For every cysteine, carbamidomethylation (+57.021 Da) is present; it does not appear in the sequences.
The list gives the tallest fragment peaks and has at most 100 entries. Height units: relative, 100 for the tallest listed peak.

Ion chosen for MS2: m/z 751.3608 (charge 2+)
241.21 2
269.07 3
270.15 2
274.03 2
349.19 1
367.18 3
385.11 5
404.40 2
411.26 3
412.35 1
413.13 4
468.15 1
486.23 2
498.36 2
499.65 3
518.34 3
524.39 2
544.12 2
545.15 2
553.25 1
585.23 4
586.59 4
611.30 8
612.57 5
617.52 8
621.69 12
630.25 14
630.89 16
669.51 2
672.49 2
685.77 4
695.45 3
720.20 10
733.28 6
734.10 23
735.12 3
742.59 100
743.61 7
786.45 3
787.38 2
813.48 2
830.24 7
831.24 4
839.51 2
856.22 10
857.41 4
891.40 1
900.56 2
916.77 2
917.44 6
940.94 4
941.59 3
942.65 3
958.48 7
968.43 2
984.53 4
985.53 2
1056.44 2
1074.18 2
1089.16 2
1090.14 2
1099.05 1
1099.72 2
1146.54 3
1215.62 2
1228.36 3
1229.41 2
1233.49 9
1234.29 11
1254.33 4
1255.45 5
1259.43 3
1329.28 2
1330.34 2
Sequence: (+26)-LESGMQNMSIHTK
Probability correct: 0.85
Other possibilities: something else 0.15
Mods: an acetaldehyde adduct on the N-terminus | Matched intensity: 36% | Bond coverage: 6 of 12 | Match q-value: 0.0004 | Order not fixed by the main ion series: L1-E2, Q6-M8, I10-K13
Fragment ions:
742.59 → precursor-H2O++
1233.49 → y11
958.48 → y8
917.44 → b8
413.13 → b4
585.23 → y5
1146.54 → y10
367.18 → y3-H2O
269.07 → b2
498.36 → y4
241.21 → a2
544.12 → b5

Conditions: Organism of origin: Homo sapiens. CHAPS lysis, anti-NRBP1/2 or IgG immunoprecipitation on Protein G Dynabeads, 4–12% Bis-Tris gel, in-gel trypsin digestion; nanoLC C18 on LTQ Orbitrap XL (TOP5) or Orbitrap Elite (TOP25), data-dependent acquisition. The sample: strain: MCF-7; material: cells; extract: immunoprecipitate, in-gel trypsin digest. Proteins were subjected to digestion with trypsin. Expect fragment mass errors of up to 0.5 m/z.